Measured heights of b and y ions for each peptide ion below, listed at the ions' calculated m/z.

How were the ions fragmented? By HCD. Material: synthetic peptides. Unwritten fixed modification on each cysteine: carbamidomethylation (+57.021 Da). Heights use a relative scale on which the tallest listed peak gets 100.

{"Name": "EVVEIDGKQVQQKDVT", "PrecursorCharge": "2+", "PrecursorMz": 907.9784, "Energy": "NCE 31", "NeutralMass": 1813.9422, "peakList": {"229.118": [100, "b2"], "798.915": [69, "b14^2+"], "457.229": [57, "b4"], "848.449": [30, "b15^2+"], "328.187": [29, "b3"], "462.256": [24, "y4"], "1245.643": [24, "y11"], "793.923": [16, "y14^2+"], "1130.616": [15, "y10"], "1097.584": [14, "b10"], "685.340": [13, "b6"], "590.314": [11, "y5"], "718.373": [11, "y6"], "1358.727": [11, "y12"], "570.313": [10, "b5"], "744.389": [10, "y13^2+"], "998.515": [10, "b9"], "1225.642": [10, "b11"], "817.441": [8, "y7"], "1487.770": [8, "y13"], "945.500": [6, "y8"], "870.457": [5, "b8"], "679.867": [4, "y12^2+"], "1586.838": [4, "y14"], "565.812": [2, "y10^2+"], "623.325": [2, "y11^2+"], "741.402": [2, "b13^2+"], "742.362": [2, "b7"], "843.457": [2, "y15^2+"], "1073.595": [2, "y9"], "219.134": [1, "y2"]}}

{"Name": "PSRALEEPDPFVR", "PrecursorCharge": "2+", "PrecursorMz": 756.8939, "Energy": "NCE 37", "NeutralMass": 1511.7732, "peakList": {"518.309": [100, "y4"], "995.479": [54, "b9"], "175.119": [13, "y1"], "783.400": [9, "b7"], "654.357": [6, "b6"], "730.388": [5, "y6"], "341.193": [3, "b3"], "498.243": [2, "b9^2+"], "859.431": [2, "y7"], "988.473": [2, "y8"], "1172.595": [2, "y10"], "1101.557": [1, "y9"], "1239.600": [1, "b11"]}}

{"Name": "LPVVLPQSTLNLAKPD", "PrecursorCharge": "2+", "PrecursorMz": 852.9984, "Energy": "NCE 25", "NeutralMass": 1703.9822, "peakList": {"1183.632": [100, "y11"], "409.281": [87, "b4"], "522.365": [74, "b5"], "231.098": [32, "y2"], "310.213": [27, "b3"], "1296.716": [19, "y12"], "359.193": [18, "y3"], "1346.804": [15, "b13"], "211.144": [14, "b2"], "796.456": [13, "y15^2+"], "592.320": [12, "y11^2+"], "1395.784": [12, "y13"], "430.230": [6, "y4"], "648.862": [6, "y12^2+"], "1162.683": [6, "b11"], "1275.767": [6, "b12"], "1474.899": [5, "b14"], "1494.853": [4, "y14"], "543.314": [3, "y5"], "657.357": [3, "y6"], "747.476": [3, "b7"], "958.520": [3, "y9"], "1048.640": [3, "b10"], "619.418": [2, "b6"], "737.953": [2, "b14^2+"], "770.441": [2, "y7"], "786.480": [2, "b15^2+"], "871.488": [2, "y8"], "935.556": [2, "b9"], "1086.579": [2, "y10"], "834.508": [1, "b8"]}}

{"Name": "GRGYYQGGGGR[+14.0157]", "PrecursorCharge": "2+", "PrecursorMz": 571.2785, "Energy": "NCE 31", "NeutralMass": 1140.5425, "peakList": {"928.427": [100, "y9"], "417.220": [60, "y5"], "953.422": [60, "b10"], "708.342": [53, "y7"], "545.279": [52, "y6"], "214.130": [38, "b2"], "725.337": [30, "b6"], "189.135": [27, "y1"], "871.406": [24, "y8"], "360.199": [12, "y4"], "782.358": [9, "b7"]}}

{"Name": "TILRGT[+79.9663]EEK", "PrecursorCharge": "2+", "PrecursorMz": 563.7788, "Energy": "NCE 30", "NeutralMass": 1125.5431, "peakList": {"147.113": [100, "y1"], "276.155": [100, "y2"], "980.445": [41, "b8"], "912.419": [36, "y7"], "215.139": [33, "b2"], "851.402": [20, "b7"], "484.324": [12, "b4"]}}

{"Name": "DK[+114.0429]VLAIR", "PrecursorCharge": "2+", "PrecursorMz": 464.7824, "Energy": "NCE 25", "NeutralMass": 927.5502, "peakList": {"571.393": [100, "y5"], "472.324": [69, "y4"], "359.240": [34, "y3"], "407.269": [27, "y6^2+"], "358.172": [26, "b2"], "457.241": [26, "b3"], "175.119": [16, "y1"], "288.203": [11, "y2"], "570.325": [11, "b4"], "641.362": [6, "b5"], "754.446": [6, "b6"]}}

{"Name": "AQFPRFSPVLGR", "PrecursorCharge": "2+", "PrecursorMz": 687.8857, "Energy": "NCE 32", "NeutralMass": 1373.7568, "peakList": {"200.103": [100, "b2"], "175.119": [64, "y1"], "1030.547": [63, "b9"], "514.804": [42, "y9^2+"], "1200.652": [39, "b11"], "775.446": [36, "y7"], "1143.631": [29, "b10"], "628.378": [22, "y6"], "541.346": [20, "y5"], "834.426": [20, "b7"], "347.171": [16, "b3"], "588.338": [16, "y10^2+"], "232.140": [14, "y2"], "466.243": [12, "b8^2+"], "345.224": [11, "y3"], "600.325": [11, "b5"], "572.319": [5, "b10^2+"], "1028.600": [5, "y9"], "417.716": [4, "b7^2+"], "652.367": [4, "y11^2+"]}}

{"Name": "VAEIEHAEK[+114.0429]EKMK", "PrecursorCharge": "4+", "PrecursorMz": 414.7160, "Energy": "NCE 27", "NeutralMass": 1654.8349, "peakList": {"678.851": [100, "y10^2+"], "679.341": [76, "b6"], "519.596": [45, "y12^3+"], "557.787": [39, "y8^2+"], "622.309": [39, "y9^2+"], "743.372": [32, "y11^2+"], "171.113": [13, "b2"], "147.113": [11, "y1"], "489.258": [11, "y7^2+"], "452.903": [10, "y10^3+"], "977.508": [9, "y7"], "495.917": [8, "y11^3+"], "278.153": [7, "y2"], "372.194": [4, "y8^3+"], "406.248": [4, "y3"], "535.291": [4, "y4"], "777.429": [4, "y5"], "906.471": [4, "y6"], "389.218": [3, "y5^2+"], "453.739": [3, "y6^2+"], "300.155": [2, "b3"], "750.378": [2, "b7"], "1114.567": [2, "y8"]}}

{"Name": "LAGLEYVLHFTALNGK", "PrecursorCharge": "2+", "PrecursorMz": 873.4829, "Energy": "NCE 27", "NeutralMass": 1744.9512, "peakList": {"887.473": [100, "y8"], "1000.557": [93, "y9"], "781.422": [84, "y14^2+"], "1262.689": [71, "y11"], "750.414": [65, "y7"], "242.150": [57, "b3"], "1391.732": [55, "y12"], "1099.626": [46, "y10"], "816.941": [44, "y15^2+"], "996.551": [37, "b9"], "1244.667": [34, "b11"], "1428.789": [32, "b13"], "318.177": [28, "y3"], "431.261": [26, "y4"], "603.346": [26, "y6"], "746.408": [26, "b7"], "647.340": [25, "b6"], "696.370": [24, "y12^2+"], "502.298": [20, "y5"], "204.134": [19, "y2"], "859.492": [19, "b8"], "484.277": [18, "b5"], "631.848": [18, "y11^2+"], "752.912": [17, "y13^2+"], "1315.704": [16, "b12"], "185.128": [12, "b2"], "1542.832": [12, "b14"], "147.113": [11, "y1"], "1143.620": [11, "b10"], "1561.837": [11, "y14"]}}

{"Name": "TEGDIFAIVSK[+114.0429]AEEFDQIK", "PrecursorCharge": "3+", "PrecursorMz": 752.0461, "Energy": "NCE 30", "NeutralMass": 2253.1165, "peakList": {"231.098": [100, "b2"], "979.473": [69, "y8"], "1308.643": [63, "y10"], "908.436": [44, "y7"], "1012.520": [44, "y17^2+"], "1407.711": [42, "y11"], "869.954": [39, "y14^2+"], "403.146": [37, "b4"], "704.359": [34, "y11^2+"], "654.825": [32, "y10^2+"], "779.393": [28, "y6"], "650.351": [24, "y5"], "796.420": [22, "y13^2+"], "760.901": [19, "y12^2+"], "1221.611": [19, "y9"], "611.309": [18, "y9^2+"], "147.113": [15, "y1"], "503.282": [13, "y4"], "734.336": [13, "b7"], "516.230": [12, "b5"], "388.255": [11, "y3"], "260.197": [10, "y2"], "1520.796": [10, "y12"], "288.119": [9, "b3"], "847.420": [8, "b8"], "926.496": [8, "y15^2+"], "663.298": [6, "b6"], "984.010": [6, "y16^2+"], "1077.042": [6, "y18^2+"], "946.488": [5, "b9"], "1591.833": [4, "y13"]}}

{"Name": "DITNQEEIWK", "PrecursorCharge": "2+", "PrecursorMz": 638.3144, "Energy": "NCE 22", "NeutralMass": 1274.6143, "peakList": {"1047.510": [100, "y8"], "524.259": [98, "y8^2+"], "229.118": [60, "b2"], "333.192": [44, "y2"], "946.463": [42, "y7"], "832.420": [38, "y6"], "147.113": [35, "y1"], "704.361": [28, "y5"], "330.166": [22, "b3"], "446.276": [15, "y3"], "830.353": [11, "b7"], "575.319": [10, "y4"], "943.437": [10, "b8"], "1129.516": [9, "b9"], "572.267": [8, "b5"], "701.310": [5, "b6"], "444.209": [4, "b4"], "473.735": [4, "y7^2+"]}}

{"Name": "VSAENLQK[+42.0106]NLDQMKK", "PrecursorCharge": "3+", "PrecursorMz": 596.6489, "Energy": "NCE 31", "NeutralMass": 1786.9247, "peakList": {"844.935": [100, "y14^2+"], "801.419": [63, "y13^2+"], "1046.566": [33, "y8"], "701.380": [30, "y11^2+"], "876.461": [29, "y7"], "187.108": [25, "b2"], "765.901": [25, "y12^2+"], "1174.625": [23, "y9"], "644.358": [19, "y10^2+"], "649.334": [17, "y5"], "147.113": [14, "y1"], "587.816": [14, "y9^2+"], "534.307": [13, "y4"], "762.418": [12, "y6"], "275.208": [10, "y2"], "523.787": [8, "y8^2+"], "406.248": [4, "y3"], "1287.709": [3, "y10"], "1401.752": [3, "y11"], "258.145": [2, "b3"]}}